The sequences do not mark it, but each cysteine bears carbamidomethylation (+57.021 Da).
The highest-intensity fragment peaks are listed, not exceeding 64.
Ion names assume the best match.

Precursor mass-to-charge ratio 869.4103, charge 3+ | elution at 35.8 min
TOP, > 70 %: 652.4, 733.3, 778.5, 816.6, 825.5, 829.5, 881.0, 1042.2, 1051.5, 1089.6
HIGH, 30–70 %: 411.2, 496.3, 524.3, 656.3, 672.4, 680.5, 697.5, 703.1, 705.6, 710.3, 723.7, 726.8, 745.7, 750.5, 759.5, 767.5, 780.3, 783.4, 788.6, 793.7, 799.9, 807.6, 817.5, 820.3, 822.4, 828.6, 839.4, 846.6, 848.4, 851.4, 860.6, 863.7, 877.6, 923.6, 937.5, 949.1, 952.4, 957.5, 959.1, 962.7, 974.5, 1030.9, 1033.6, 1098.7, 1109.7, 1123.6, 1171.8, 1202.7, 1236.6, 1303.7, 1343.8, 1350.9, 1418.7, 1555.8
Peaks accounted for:
mz,ion
733.3,y7
974.5,y9
1089.6,y10
1202.7,y11
1303.7,y12
1418.7,y13
1555.8,y14
778.5,y14++
949.1,y18++
1042.2,y19++
1098.7,y20++
411.2,b4
524.3,b5
710.3,b6
767.5,b7
952.4,b9
1051.5,b10
703.1,b13++
759.5,b14++
881.0,b16++
937.5,b17++
652.4,b12++ or y12++
863.7,parent-H2O+++
Possible sequences: {"DASHLWGQGVHDTIDQIGEEVDGK": "confident, 99%"}
Mods: none
Calculated mass: 2605.2045 Da
Mass error: +1.8 ppm
Backbone bonds with an ion: 13 of 23
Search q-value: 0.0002
Observed mass: 2605.209 Da
Residues the ladder does not order: D1-H4, Q8-G9, G18-K24

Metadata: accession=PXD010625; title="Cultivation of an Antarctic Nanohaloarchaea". Conditions of this sample: run type: fraction series; organism: Candidatus Nanohaloarchaeum antarcticus with Halorubrum lacusprofundi (enrichment co-culture); material: cells (whole cell protein extract); extract: SDS-PAGE gel slice, in-gel trypsin digest; fraction: gel slice 95-175 kDa. The proteins underwent trypsin digestion. Acquired on Orbitrap Fusion Lumos. Fragment m/z values are accurate only to about 0.5.